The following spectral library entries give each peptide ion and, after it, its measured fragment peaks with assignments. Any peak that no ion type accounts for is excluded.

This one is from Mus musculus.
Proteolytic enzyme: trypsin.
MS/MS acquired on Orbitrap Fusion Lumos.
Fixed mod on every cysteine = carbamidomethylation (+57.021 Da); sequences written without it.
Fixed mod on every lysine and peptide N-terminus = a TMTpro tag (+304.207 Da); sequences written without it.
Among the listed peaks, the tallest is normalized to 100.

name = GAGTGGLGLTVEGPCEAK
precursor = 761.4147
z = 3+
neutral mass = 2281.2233
MZ | rel. int. | Annotation
305.214 | 38 | tag ion
433.272 | 10 | b2
451.319 | 50 | y1
490.293 | 10 | b3
522.356 | 53 | y2
591.340 | 11 | b4
651.399 | 25 | y3
705.384 | 100 | b6
790.472 | 13 | a7
811.429 | 21 | y4
818.468 | 49 | b7
875.489 | 76 | b8
908.480 | 16 | y5
960.578 | 9 | a9
965.501 | 28 | y6
988.573 | 14 | b9
1071.609 | 27 | b10-H2O
P(correct): 99%

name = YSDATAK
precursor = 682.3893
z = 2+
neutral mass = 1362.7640
MZ | rel. int. | Annotation
136.075 | 11 | Imm-Y
305.214 | 59 | tag ion
440.282 | 43 | a1
451.319 | 79 | y1
468.277 | 63 | b1
522.356 | 38 | y2
555.309 | 15 | b2
623.403 | 30 | y3
670.336 | 100 | b3
694.440 | 40 | y4
713.378 | 8 | a4
741.373 | 51 | b4
809.467 | 9 | y5
814.424 | 6 | a5
824.411 | 14 | b5-H2O
842.419 | 34 | b5
895.443 | 13 | b6-H2O
896.499 | 18 | y6
913.458 | 16 | b6
P(correct): 99%

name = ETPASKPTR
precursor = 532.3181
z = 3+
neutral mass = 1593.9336
MZ | rel. int. | Annotation
112.086 | 18 | Imm-R-NH3
158.092 | 23 | y1-NH3
175.118 | 100 | y1
305.214 | 85 | tag ion
356.192 | 22 | y3-NH3
373.218 | 39 | y3
434.256 | 33 | b1
535.304 | 29 | b2
1060.640 | 48 | y7
P(correct): 99%

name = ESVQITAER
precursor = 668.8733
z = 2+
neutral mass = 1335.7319
MZ | rel. int. | Annotation
112.087 | 9 | Imm-R-NH3
158.092 | 15 | y1-NH3
175.119 | 100 | y1
287.134 | 15 | y2-NH3
305.214 | 15 | tag ion
315.166 | 19 | int(SVQ)
358.172 | 11 | y3-NH3
375.198 | 14 | y3
406.262 | 11 | a1
434.257 | 40 | b1
459.219 | 10 | y4-NH3
476.246 | 18 | y4
521.288 | 36 | b2
589.329 | 10 | y5
592.362 | 10 | a3
620.357 | 45 | b3
717.386 | 10 | y6
720.419 | 9 | a4
748.414 | 60 | b4
816.456 | 10 | y7
861.498 | 10 | b5
903.487 | 49 | y8
P(correct): 99%